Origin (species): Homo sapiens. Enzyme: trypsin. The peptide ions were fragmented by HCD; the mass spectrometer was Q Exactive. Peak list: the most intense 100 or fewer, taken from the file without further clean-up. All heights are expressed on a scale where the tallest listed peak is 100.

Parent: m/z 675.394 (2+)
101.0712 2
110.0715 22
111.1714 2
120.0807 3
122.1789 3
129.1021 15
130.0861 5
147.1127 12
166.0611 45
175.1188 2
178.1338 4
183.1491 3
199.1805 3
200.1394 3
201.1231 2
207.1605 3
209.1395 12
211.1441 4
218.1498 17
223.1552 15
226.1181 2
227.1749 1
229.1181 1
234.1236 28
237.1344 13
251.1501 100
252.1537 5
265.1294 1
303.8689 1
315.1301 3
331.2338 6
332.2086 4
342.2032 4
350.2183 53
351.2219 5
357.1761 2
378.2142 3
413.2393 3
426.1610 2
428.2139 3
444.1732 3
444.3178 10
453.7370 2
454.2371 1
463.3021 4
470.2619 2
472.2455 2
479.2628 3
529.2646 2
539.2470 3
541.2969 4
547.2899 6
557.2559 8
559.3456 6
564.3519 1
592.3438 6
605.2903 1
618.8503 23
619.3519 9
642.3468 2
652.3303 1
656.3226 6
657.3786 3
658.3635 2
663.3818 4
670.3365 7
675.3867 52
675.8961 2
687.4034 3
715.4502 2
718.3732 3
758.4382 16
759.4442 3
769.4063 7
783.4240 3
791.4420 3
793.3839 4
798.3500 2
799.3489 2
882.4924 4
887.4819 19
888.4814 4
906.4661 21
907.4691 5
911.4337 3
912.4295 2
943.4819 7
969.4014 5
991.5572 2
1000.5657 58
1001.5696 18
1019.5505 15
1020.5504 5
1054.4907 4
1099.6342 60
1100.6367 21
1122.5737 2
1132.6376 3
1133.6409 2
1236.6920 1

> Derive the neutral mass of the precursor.
A neutral mass of 1348.773 Da follows from (m/z − 1.00728) × 2.

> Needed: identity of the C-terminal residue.
K, that is, lysine.

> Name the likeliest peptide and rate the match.
IHVLEAQDLIAK
Probability correct: 0.99

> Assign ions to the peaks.
* 101.0712 = Q immonium
* 110.0715 = H immonium
* 129.1021 = y(1)-H2O
* 130.0861 = y(1)-NH3
* 147.1127 = y(1)
* 199.1805 = internal-LI-CO
* 200.1394 = y(2)-H2O
* 201.1231 = y(2)-NH3
* 209.1395 = internal-HV-CO
* 218.1498 = y(2)
* 223.1552 = a(2)
* 227.1749 = internal-LI
* 229.1181 = internal-DL
* 237.1344 = internal-HV
* 251.1501 = b(2)
* 252.1537 = b(2) iso1
* 315.1301 = internal-AQD
* 331.2338 = y(3)
* 332.2086 = b(3)-H2O
* 342.2032 = internal-VLE
* 350.2183 = b(3)
* 351.2219 = b(3) iso1
* 357.1761 = internal-QDL
* 413.2393 = internal-VLEA
* 428.2139 = internal-AQDL
* 444.1732 = internal-EAQD
* 444.3178 = y(4)
* 453.7370 = b(8)(2+)
* 454.2371 = b(8)(2+) iso1
* 463.3021 = b(4)
* 470.2619 = internal-QDLI
* 479.2628 = internal-HVLE
* 559.3456 = y(5)
* 564.3519 = a(5)
* 592.3438 = b(5)
* 618.8503 = y(11)(2+)
* 619.3519 = y(11)(2+) iso1
* 663.3818 = b(6)
* 687.4034 = y(6)
* 758.4382 = y(7)
* 759.4442 = y(7) iso1
* 791.4420 = b(7)
* 887.4819 = y(8)
* 888.4814 = y(8) iso1
* 906.4661 = b(8)
* 907.4691 = b(8) iso1
* 991.5572 = a(9)
* 1000.5657 = y(9)
* 1001.5696 = y(9) iso1
* 1019.5505 = b(9)
* 1020.5504 = b(9) iso1
* 1099.6342 = y(10)
* 1100.6367 = y(10) iso1
* 1132.6376 = b(10)
* 1133.6409 = b(10) iso1
* 1236.6920 = y(11)

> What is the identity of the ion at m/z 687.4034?
What appears at m/z 687.4034 is y(6), namely the last 6 residues (QDLIAK), charge 1+.